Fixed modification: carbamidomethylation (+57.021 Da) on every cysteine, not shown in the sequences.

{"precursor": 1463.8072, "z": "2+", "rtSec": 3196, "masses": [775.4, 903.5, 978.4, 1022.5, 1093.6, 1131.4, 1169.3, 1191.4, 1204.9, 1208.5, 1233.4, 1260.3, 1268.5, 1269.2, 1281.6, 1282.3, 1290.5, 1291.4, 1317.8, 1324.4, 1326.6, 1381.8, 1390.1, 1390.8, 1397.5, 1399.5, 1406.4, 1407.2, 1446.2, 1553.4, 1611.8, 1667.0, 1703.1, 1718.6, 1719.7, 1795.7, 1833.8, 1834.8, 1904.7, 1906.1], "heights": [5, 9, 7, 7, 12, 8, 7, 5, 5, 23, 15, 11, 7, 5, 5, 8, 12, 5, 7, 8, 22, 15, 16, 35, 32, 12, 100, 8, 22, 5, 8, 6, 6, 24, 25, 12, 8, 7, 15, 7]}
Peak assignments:
1406.4: y25++
1397.5: y25-H2O++ or a13
1719.7: y15 iso1
1718.6: y15
1208.5: b11
1390.1: b25++
1904.7: y17
1290.5: b23++
1093.6: b10
1795.7: b16
1260.3: y11
903.5: y8
1833.8: y16
1131.4: y10
1834.8: y16 iso1
1022.5: b9
775.4: y7
1191.4: b11-NH3
Matches: {"DKPLKDVIIADCGKIEVEKPFAIAKE": "90%"}
Formula: C132H220N32O40S | Theoretical neutral mass: 2925.5885 Da | Mass error: +3.9 ppm | Bond coverage: 10 of 25 | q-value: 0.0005 | Protein match: Peptidyl-prolyl cis-trans isomerase B (PPIB, P23284) | Protein positions: 191-216 | Organism: Homo sapiens | Stretches of unproven order: K2-I9, C12-I15, V17-E18, P20-I23, A24-K25

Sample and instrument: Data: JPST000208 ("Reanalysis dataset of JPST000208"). Sample species: Homo sapiens. The sample: material: cultured cells; health: colorectal cancer; mixed cell lines: SW480 (non-metastatic) and SW620 (metastatic). The protease here was trypsin. Source instrument: LTQ Orbitrap Velos. Fragment masses are of low resolution, good to about 0.5 m/z.